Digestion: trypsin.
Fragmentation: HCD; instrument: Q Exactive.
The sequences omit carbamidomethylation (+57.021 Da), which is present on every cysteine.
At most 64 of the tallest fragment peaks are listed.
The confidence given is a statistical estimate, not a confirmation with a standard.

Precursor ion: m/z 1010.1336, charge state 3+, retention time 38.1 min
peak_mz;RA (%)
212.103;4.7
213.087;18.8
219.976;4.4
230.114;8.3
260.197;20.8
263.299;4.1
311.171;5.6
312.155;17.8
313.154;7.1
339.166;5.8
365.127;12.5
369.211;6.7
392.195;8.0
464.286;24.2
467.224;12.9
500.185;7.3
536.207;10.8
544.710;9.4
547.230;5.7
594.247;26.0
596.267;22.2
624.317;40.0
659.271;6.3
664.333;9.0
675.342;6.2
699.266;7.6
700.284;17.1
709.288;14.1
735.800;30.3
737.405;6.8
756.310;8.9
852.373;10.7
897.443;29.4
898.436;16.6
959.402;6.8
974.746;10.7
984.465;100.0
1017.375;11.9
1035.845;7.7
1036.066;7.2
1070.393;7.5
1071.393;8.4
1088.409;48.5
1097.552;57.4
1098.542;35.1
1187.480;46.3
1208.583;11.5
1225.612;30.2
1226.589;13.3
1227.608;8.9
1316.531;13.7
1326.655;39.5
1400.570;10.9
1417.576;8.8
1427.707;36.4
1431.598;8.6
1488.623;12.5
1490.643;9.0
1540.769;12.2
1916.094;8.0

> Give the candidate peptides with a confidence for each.
GPPSQECCTAVETALTTQLSCLCGFIK
Conf.: firm, 98%

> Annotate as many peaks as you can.
212.103 → TQ-H2O internal
230.114 → TQ internal
260.197 → y2+
311.171 → a4+
313.154 → PSQ internal
339.166 → b4+
365.127 → CGF internal
369.211 → y6++
464.286 → y4+
467.224 → b5+
596.267 → b6+
624.317 → y5+
737.405 → y6+
756.310 → b7+
897.443 → y7+
984.465 → y8+
1017.375 → b9+
1070.393 → b10-H2O+
1071.393 → b10-NH3+
1088.409 → b10+
1097.552 → y9+
1187.480 → b11+
1208.583 → y10-NH3+
1225.612 → y10+
1316.531 → b12+
1326.655 → y11+
1400.570 → b13-NH3+
1417.576 → b13+
1427.707 → y12+
1488.623 → b14+
1540.769 → y13+

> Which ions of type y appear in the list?
y2, y4, y5, y6, y7, y8, y9, y10, y11, y12 and y13.